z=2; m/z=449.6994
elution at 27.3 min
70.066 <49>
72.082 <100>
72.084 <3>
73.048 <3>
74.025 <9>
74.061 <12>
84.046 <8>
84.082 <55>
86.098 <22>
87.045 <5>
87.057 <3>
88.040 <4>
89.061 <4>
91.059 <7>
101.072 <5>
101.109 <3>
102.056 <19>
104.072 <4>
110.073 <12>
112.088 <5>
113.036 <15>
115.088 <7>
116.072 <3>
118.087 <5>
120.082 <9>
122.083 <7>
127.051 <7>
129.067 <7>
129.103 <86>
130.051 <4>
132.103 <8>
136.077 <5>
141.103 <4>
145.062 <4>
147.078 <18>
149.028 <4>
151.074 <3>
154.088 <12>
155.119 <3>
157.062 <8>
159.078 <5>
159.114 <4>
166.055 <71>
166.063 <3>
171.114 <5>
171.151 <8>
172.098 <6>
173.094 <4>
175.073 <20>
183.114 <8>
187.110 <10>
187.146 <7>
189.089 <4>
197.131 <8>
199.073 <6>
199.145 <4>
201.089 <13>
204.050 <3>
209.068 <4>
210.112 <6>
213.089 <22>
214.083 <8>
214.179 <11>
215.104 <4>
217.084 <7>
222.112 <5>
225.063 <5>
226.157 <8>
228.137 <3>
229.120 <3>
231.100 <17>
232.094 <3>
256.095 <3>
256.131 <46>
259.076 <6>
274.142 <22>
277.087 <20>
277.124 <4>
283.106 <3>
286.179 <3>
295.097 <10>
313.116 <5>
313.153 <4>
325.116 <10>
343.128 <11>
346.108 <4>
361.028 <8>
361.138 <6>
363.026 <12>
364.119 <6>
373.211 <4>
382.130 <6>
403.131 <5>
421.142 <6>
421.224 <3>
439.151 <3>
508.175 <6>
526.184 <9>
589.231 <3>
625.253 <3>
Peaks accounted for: imm V 72.08, imm E-H2O 84.05, imm E 102.06, a2 147.08, b2-H2O 157.06, y1 166.06, b2 175.07, internal SGS-H2O 214.08, y2-CH4SO 231.10, internal SGS 232.09, b3-H2O 256.13, b3 274.14, y2-H2O 277.09, internal SVV 286.18, y2 295.10, internal SGSE 361.14, y3-H2O 364.12, b4 373.21, y3 382.13, y4-H2O 421.14, y4 439.15, y5-H2O 508.18, y5 526.18, y6 625.25
Putative peptide: SSVVSGSEM[Oxidation] (prob. 99%)
Modifications: oxidation on M9
Theoretical neutral mass: 897.3750 Da
Error: +10.3 ppm
Cleavages seen: 7 of 8
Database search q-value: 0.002
Species: Homo sapiens

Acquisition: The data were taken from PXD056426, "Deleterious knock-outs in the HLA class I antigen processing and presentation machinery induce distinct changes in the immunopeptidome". In terms of species, the sample is from Homo sapiens. Recorded for this sample: strain: HAP1; material: cultured cells; extract: HLA class I immunopeptides (W6/32 immunoprecipitation). Digestion: none; peptides measured without protease treatment. Setup: Q Exactive HF, HCD.